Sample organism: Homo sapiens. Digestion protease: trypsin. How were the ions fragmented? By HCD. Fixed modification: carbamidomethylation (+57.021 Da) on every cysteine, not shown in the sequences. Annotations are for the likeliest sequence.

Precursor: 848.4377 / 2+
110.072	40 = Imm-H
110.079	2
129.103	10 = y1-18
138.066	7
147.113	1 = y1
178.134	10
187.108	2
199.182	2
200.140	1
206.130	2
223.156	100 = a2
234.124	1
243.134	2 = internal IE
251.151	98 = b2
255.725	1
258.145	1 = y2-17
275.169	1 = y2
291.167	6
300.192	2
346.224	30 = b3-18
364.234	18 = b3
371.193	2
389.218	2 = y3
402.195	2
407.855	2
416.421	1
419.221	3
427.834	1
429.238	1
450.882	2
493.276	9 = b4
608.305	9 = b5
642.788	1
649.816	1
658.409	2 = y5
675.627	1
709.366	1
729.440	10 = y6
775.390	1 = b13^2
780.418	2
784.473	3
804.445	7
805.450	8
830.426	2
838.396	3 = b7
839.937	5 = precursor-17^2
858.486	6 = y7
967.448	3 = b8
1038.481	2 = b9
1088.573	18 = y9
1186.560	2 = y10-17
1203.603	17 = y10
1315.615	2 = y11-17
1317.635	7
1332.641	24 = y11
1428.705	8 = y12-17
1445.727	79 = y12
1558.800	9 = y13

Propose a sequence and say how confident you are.
HIIEDTEEARLNQK
Probability: 99%